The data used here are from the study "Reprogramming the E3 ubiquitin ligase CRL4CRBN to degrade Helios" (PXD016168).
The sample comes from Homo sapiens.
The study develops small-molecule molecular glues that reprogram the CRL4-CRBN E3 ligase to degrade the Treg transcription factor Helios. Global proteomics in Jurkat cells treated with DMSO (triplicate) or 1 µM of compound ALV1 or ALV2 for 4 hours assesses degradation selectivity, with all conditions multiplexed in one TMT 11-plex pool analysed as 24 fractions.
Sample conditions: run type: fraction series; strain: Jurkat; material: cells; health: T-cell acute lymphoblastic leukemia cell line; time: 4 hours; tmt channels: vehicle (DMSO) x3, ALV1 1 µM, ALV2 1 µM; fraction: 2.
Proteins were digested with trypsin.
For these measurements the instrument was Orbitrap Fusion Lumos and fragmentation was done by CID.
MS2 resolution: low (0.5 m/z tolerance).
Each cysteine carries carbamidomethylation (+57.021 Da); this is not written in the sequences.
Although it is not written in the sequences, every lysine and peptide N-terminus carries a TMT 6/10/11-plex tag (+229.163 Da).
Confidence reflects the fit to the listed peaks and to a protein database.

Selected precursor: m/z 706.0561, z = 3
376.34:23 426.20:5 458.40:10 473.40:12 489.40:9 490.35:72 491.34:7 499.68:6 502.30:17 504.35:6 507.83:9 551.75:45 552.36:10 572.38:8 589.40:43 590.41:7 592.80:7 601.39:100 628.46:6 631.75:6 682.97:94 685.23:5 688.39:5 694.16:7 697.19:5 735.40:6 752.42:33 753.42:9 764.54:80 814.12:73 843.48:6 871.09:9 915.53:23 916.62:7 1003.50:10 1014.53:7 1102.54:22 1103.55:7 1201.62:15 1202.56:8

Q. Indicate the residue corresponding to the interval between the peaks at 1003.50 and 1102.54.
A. Between the peaks lies a gap of 99.04, matching valine (V), for which the residue mass is 99.07.

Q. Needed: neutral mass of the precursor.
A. (m/z − 1.00728) × 3 = 2115.146 Da.

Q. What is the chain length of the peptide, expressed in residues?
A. 14 residues long.

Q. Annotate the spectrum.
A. y1 +K (376.34); y2 +N (490.35); y3 +V (589.40); y4 +Y (752.42); y5 +Y (915.53); y5++ (458.40); y6 +V (1014.53); y6++ (507.83); b2 +MQ (489.40); b7 (1003.50); b7++ (502.30); b8 +V (1102.54); b8++ (551.75); b9 +V (1201.62); b9++ (601.39); b10++ +Y (682.97); b12++ +YV (814.12); b13++ +N (871.09); y2-NH3 (473.40); y4-NH3 (735.40); y3-NH3 or b3-H2O (572.38); y2 M+1 (491.34); y4 M+1 (753.42); y5 M+1 (916.62); b8 M+1 (1103.55); b9 M+1 (1202.56)

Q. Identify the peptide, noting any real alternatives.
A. MQTENLGVVYYVNK
Chance of being right: 99%

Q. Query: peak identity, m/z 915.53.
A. The ion y5 accounts for m/z 915.53: the last 5 residues (YYVNK), charge 1+.

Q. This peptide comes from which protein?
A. DnaJ homolog subfamily B member 14 (DNAJB14, Q8TBM8), residues 289 to 302.

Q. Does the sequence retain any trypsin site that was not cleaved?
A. None.

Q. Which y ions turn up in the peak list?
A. y1, y2, y3, y4, y5 and y6.